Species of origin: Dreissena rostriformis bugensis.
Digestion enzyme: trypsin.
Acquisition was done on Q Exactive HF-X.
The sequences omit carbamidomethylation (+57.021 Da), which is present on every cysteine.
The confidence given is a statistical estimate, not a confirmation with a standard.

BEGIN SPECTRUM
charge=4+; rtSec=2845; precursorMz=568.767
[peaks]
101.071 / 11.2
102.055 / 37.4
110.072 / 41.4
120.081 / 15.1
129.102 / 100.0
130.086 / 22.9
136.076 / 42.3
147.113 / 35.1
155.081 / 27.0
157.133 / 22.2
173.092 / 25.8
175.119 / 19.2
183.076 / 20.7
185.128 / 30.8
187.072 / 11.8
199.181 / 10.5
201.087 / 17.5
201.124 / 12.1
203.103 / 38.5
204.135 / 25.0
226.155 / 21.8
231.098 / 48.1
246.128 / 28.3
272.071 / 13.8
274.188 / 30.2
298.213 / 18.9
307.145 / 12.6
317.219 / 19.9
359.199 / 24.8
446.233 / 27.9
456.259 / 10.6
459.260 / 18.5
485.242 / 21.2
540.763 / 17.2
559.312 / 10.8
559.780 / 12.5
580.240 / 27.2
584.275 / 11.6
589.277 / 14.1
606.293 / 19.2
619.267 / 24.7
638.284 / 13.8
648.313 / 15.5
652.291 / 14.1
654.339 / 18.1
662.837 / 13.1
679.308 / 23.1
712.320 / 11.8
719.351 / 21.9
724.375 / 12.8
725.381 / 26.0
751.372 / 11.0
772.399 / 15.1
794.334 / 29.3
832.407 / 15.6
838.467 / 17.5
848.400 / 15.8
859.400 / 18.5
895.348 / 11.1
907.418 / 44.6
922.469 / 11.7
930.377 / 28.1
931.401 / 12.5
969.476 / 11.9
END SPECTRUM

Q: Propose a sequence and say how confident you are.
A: EAEPKDYDLNQHDERDLGK 99%

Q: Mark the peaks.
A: 101.071 -> Q immonium, 102.055 -> a1, 110.072 -> H immonium, 129.102 -> y1-18, 130.086 -> y1-17, 136.076 -> Y immonium, 147.113 -> y1, 173.092 -> a2, 183.076 -> b2-18, 201.087 -> b2, 204.135 -> y2, 317.219 -> y3, 359.199 -> y6(2+), 485.242 -> y8(2+), 540.763 -> y9-17(2+), 606.293 -> y10(2+), 648.313 -> y16(3+), 652.291 -> b11(2+), 662.837 -> y11(2+), 859.400 -> y14(2+), 930.377 -> b8-18, 969.476 -> y8
Probable second peptide in the scan: TELDVSGECK, charge 2, m/z 569.26; its peaks: 231.098 -> b2, 307.145 -> y2, 580.240 -> y5, 679.308 -> y6, 794.334 -> y7, 907.418 -> y8